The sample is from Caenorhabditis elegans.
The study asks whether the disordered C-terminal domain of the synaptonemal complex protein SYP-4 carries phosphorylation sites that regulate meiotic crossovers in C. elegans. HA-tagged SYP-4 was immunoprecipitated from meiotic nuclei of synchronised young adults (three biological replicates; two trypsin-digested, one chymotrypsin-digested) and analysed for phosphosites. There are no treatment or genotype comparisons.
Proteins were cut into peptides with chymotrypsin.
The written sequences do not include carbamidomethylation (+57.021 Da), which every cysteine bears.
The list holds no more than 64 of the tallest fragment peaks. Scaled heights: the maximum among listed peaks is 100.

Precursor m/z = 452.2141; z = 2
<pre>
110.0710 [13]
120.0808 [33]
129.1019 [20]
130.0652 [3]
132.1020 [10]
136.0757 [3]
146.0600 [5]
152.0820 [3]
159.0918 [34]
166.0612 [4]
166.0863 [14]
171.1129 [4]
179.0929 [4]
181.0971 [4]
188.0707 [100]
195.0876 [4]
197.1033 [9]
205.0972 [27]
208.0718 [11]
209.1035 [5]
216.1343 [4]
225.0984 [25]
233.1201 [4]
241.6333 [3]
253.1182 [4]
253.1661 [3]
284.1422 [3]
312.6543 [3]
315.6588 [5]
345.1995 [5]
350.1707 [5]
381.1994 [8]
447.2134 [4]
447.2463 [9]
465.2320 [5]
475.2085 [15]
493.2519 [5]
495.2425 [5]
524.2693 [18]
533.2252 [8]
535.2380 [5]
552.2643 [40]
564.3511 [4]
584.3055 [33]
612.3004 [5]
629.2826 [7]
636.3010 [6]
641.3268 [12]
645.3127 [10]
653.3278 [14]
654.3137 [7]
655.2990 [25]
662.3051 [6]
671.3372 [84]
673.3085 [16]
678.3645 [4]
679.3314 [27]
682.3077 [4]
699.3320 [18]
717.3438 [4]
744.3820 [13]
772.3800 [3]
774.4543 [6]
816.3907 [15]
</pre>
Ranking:
* SHRNGFW (prob. 0.99)
Molecular formula: C41H54N14O10
Mass error: -1.2 ppm
Bond coverage: 6 of 6
From protein: Galectin (lec-4, Q9GNP5)
Protein positions: 208-214
Protein's organism: Caenorhabditis elegans
Observed mass: 902.414 Da
Matched peaks:
| m/z | ion |
|---|---|
| 110.0710 | Imm-H |
| 120.0808 | Imm-F |
| 159.0918 | Imm-W |
| 197.1033 | a(2) |
| 205.0972 | y(1) |
| 225.0984 | b(2) |
| 350.1707 | b(6) 2+ |
| 381.1994 | b(3) |
| 465.2320 | HRNG internal |
| 495.2425 | b(4) |
| 524.2693 | a(5) |
| 535.2380 | b(5)-NH3 |
| 552.2643 | b(5) |
| 662.3051 | y(5)-NH3 |
| 671.3372 | a(6) |
| 679.3314 | y(5) |
| 682.3077 | b(6)-NH3 |
| 699.3320 | b(6) |
| 816.3907 | y(6) |